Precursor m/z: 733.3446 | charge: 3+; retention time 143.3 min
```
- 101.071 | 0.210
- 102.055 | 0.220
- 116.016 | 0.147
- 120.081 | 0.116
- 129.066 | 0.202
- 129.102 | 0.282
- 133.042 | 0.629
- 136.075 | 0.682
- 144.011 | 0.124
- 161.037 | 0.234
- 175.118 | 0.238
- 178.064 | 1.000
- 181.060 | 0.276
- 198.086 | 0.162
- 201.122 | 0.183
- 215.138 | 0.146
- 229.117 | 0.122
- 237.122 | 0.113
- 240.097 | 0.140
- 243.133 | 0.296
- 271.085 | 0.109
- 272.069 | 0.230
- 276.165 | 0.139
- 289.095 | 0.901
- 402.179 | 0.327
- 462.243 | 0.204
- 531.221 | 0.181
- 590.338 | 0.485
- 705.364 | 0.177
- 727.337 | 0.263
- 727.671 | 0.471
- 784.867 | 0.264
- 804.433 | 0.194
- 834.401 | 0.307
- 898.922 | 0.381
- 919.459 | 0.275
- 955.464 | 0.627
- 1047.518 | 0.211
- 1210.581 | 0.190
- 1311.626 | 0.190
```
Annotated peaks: 101.07 [Imm-Q]; 102.06 [Imm-E]; 133.04 [a1]; 136.08 [Imm-Y]; 175.12 [y1]; 201.12 [EV-28 internal]; 215.14 [LE-28 internal]; 229.12 [EV internal]; 243.13 [LE internal]; 271.09 [b2-18]; 272.07 [b2-17]; 276.17 [y2]; 289.10 [b2]; 402.18 [b3]; 462.24 [y3]; 531.22 [b4]; 590.34 [y4]; 705.36 [y5]; 727.34 [prec-18(3+)]; 727.67 [prec-17(3+)]; 784.87 [y12(2+)]; 804.43 [y6]; 834.40 [y13(2+)]; 898.92 [y14(2+)]; 919.46 [y7]; 955.46 [y15(2+)]; 1047.52 [y8]; 1210.58 [y9]; 1311.63 [y10]
Possible sequences:
1. C(cam)QLEVEQTYQDVDKWTR (prob. 0.99)
PTMs: carbamidomethylation on C1; Monoisotopic mass: 2197.0110 Da; Intensity explained: 76%; Cleavages seen: 14 of 16; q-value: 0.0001

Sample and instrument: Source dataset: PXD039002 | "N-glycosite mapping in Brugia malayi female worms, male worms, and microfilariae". Sampled organism(s): Brugia malayi. Recorded for this sample: material: whole worms; time: adult male; treatment: PNGase F deglycosylation in 18O water; extract: total tryptic peptides (no enrichment). Protease: trypsin. Run on Q Exactive.